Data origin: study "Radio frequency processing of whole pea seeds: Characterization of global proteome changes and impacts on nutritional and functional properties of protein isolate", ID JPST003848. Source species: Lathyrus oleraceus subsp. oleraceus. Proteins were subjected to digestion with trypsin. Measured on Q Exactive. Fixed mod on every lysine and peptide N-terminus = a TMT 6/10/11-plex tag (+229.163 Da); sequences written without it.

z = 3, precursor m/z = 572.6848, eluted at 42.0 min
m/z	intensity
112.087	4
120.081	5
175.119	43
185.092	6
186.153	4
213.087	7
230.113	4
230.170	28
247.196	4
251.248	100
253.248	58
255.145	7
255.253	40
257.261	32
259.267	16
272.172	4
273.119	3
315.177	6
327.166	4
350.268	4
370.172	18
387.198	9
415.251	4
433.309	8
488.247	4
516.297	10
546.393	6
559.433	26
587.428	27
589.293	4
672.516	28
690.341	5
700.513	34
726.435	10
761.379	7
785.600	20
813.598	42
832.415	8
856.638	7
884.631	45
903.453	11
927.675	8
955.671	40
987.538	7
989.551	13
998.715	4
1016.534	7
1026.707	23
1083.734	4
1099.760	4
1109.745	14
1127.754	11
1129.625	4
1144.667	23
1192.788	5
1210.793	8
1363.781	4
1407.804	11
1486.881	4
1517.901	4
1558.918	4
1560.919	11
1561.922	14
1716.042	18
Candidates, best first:
1. KLLAAATTTPDR (99%)
Mods: only the fixed ones | Calculated monoisotopic mass: 1715.0347 Da | Precursor error: -1.2 ppm | Order taken from the database: P10-D11
Assignments: 112.087 (imm R-NH3), 175.119 (y1), 185.092 (PD-CO internal), 213.087 (PD internal), 230.170 (cleaved tag), 273.119 (y2-NH3), 370.172 (y3-NH3), 387.198 (y3), 488.247 (y4), 559.433 (a1), 587.428 (b1), 589.293 (y5), 672.516 (a2), 690.341 (y6), 700.513 (b2), 761.379 (y7), 785.600 (a3), 813.598 (b3), 832.415 (y8), 856.638 (a4), 884.631 (b4), 903.453 (y9), 927.675 (a5), 955.671 (b5), 998.715 (a6), 1016.534 (y10), 1026.707 (b6), 1099.760 (a7), 1109.745 (b7-H2O), 1127.754 (b7), 1129.625 (y11), 1210.793 (b8-H2O), 1716.042 (p)